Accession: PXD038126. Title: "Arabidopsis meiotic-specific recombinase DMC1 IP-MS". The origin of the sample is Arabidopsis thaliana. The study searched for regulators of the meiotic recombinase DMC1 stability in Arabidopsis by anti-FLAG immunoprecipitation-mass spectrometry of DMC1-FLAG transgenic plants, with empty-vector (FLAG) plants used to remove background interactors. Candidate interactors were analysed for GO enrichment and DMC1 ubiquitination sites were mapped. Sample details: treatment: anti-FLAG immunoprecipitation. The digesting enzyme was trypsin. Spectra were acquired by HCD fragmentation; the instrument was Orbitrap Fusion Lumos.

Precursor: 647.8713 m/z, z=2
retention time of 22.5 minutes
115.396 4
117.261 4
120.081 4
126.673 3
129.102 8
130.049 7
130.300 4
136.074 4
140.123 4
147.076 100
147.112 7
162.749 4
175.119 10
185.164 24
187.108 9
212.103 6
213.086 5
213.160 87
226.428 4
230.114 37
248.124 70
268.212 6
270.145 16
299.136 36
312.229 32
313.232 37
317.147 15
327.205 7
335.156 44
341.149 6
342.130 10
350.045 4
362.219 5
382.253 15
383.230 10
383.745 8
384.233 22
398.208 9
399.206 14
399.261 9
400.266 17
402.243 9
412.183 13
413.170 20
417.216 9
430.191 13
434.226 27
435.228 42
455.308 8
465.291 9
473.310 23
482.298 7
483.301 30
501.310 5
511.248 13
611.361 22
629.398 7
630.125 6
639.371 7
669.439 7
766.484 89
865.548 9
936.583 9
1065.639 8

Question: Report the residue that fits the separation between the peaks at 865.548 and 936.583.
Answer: That is a gap of 71.035, so it matches alanine (A) (residue mass 71.037).

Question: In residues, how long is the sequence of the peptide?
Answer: 12 residues long.

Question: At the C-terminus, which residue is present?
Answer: The residue is lysine (K).

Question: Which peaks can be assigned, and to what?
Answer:
y1: 147.11
y4: 473.31
y6: 669.44
y7: 766.48
y7++: 383.75
y8: 865.55
y9: 936.58
y10: 1065.64
b2: 230.11
b4: 430.19
y1-H2O: 129.10
b2-H2O: 212.10
b2-NH3: 213.09
b3-H2O: 341.15
b3-NH3: 342.13
b4-H2O: 412.18
b4-NH3: 413.17
b5-H2O: 511.25
p-NH3++: 639.37
PTK internal: 327.21

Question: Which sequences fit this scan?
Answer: QTEAVPPVPTKK [very high, 99%]

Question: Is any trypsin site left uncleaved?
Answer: Number missed: 1, directly after K11.